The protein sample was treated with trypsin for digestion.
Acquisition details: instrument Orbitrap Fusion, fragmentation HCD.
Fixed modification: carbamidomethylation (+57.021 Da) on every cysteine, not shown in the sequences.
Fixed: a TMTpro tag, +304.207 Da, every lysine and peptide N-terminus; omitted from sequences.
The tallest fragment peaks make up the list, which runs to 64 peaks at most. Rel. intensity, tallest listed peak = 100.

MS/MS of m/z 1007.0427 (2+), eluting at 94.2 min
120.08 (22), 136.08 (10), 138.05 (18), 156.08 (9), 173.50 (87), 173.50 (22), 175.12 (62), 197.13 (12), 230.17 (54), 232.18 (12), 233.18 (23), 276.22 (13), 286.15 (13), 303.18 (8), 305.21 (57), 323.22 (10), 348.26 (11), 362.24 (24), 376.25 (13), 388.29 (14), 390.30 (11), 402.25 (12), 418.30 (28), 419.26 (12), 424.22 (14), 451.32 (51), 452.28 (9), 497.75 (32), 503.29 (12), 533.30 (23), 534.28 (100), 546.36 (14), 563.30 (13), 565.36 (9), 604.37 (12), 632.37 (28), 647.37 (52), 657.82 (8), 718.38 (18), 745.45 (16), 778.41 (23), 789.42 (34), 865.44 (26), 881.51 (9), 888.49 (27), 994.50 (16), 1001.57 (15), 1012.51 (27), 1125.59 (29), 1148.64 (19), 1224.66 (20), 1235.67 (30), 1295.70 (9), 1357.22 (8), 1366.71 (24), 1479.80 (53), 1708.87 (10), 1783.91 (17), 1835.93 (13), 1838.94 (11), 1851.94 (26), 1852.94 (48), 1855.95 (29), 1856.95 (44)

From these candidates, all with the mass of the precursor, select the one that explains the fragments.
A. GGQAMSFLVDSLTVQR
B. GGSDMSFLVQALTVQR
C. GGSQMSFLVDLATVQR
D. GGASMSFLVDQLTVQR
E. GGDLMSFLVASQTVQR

E fits best. Matched ions (b and y): 7 for A, 7 for B, 7 for C, 7 for D and 22 for E.

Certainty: 0.99
Ion assignments:
  175.12 y1
  303.18 y2
  402.25 y3
  503.29 y4
  718.38 y6
  789.42 y7
  888.49 y8
  1001.57 y9
  1148.64 y10
  1235.67 y11
  1366.71 y12
  1479.80 y13
  362.24 b1
  419.26 b2
  534.28 b3
  647.37 b4
  778.41 b5
  865.44 b6
  1012.51 b7
  1125.59 b8
  1224.66 b9
  1295.70 b10
  286.15 y2-NH3
  994.50 b7-H2O
  120.08 imm. F
  305.21 cleaved tag